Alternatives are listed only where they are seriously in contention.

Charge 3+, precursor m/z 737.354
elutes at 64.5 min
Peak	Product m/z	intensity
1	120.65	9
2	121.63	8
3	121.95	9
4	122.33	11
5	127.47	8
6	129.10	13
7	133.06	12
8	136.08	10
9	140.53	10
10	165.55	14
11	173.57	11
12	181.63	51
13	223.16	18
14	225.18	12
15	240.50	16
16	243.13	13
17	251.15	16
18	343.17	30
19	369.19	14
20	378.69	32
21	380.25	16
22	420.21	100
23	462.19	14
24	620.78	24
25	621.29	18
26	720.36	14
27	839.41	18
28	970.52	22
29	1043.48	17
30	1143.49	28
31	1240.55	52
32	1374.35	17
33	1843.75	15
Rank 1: HIPHAEATLPTDTWDQSYK
Posterior probability: 0.90
Chemical formula: C99H144N26O32; Monoisotopic mass: 2209.0440 Da
What each peak is: 1143.49 y9, 1240.55 y10 +P, 620.78 y10++, 251.15 b2 +HI, 243.13 b4++ +PH, 343.17 b6++ +AE, 378.69 b7++ +A, 970.52 b9 +TL, 129.10 y1-H2O, 839.41 b8-H2O, 420.21 b8-H2O++, 223.16 a2, 136.08 imm(Y)

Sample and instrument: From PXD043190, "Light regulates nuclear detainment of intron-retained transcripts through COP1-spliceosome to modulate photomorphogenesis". The sample analysed here came from Arabidopsis thaliana. Sample conditions: genotype: DCS2 overexpression (YFP tag); treatment: immunoprecipitation bait DCS2 (YFP tag). Cleaved with trypsin. The instrument in this experiment was Orbitrap Fusion; ions were fragmented by HCD.